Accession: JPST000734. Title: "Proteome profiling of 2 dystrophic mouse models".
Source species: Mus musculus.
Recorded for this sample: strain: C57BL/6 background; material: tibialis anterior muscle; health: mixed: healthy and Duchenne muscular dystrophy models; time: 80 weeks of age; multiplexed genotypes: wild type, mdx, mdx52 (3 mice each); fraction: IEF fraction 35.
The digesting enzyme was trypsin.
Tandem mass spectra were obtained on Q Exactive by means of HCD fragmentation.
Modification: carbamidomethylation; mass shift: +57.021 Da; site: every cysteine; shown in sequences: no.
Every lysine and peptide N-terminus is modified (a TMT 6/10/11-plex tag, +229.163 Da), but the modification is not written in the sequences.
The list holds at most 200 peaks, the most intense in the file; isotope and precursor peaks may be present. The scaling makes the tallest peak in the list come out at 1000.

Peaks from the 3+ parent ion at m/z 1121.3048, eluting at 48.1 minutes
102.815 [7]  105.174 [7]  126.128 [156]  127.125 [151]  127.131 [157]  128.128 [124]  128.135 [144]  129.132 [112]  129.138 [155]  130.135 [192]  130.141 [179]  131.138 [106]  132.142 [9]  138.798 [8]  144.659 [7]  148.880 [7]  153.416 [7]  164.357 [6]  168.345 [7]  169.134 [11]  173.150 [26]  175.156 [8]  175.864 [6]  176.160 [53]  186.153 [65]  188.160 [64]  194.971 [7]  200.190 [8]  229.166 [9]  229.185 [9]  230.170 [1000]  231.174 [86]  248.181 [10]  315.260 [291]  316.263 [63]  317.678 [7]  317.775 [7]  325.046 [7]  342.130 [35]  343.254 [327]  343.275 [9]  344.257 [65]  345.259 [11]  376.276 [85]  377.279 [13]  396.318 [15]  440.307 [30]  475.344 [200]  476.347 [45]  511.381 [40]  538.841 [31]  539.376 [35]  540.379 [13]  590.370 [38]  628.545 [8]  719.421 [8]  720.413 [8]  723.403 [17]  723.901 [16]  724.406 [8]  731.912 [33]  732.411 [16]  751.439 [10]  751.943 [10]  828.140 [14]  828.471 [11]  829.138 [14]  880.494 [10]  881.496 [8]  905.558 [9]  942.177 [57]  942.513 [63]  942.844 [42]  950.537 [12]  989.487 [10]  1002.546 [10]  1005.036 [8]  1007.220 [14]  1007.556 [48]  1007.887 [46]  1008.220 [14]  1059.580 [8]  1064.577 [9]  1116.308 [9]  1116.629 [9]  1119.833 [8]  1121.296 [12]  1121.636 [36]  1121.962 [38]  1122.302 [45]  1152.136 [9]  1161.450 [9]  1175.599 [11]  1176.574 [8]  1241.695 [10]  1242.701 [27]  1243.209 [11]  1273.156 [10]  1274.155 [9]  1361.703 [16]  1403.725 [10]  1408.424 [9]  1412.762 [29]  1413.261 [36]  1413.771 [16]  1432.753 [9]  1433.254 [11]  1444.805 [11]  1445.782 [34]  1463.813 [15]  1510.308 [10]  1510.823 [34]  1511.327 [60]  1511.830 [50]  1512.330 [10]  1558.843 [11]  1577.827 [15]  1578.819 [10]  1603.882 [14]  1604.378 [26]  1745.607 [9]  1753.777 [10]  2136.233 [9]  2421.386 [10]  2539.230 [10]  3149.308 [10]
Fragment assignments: y1 (376.276), y2 (475.344), y3 (590.370), y4 (719.421), y5++ (538.841), y8++ (731.912), y9 (1577.827), y15++ (1241.695), y20++ (1510.308), y20+++ (1007.220), b1 (343.254), b2 (440.307), b3 (539.376), b6 (880.494), b9++ (751.439), b13++ (950.537), y8-H2O (1444.805), y8-NH3 (1445.782), y8-NH3++ (723.403), a1 (315.260), a3 (511.381), p+++ (1121.296), int. PED (342.130), whole tag (230.170), reporter (126.128), reporter (127.125), reporter (127.131), reporter (128.128), reporter (128.135), reporter (129.132), reporter (129.138), reporter (130.135), reporter (130.141), reporter (131.138), reporter 13C (132.142), whole tag 13C (231.174), a1 13C (316.263), b1 13C (344.257), b1 13C2 (345.259), y1 13C (377.279), y2 13C (476.347), b3 13C (540.379), y8-NH3++ 13C (723.901), y8-NH3++ 13C2 (724.406), y8++ 13C (732.411), b9++ 13C (751.943), b6 13C (881.496), y20+++ 13C (1007.556), y20+++ 13C2 (1007.887), y20+++ 13C3 (1008.220), p+++ 13C (1121.636), p+++ 13C2 (1121.962), p+++ 13C3 (1122.302), y20++ 13C (1510.823), y20++ 13C2 (1511.327), y20++ 13C3 (1511.830), y9 13C (1578.819)
Rank 1: IPVPEDKYTALVDQEEKEDVK
Est. probability: 99%
PTMs: only the fixed ones; Formula: C140[13C]16H253N29[15N]4O47; Mass error: +2.6 ppm; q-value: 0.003; Source protein: ATP synthase peripheral stalk subunit d, mitochondrial (Atp5pd, Q9DCX2); Protein positions: 79-99; Species: Mus musculus; Measured neutral mass: 3360.893 Da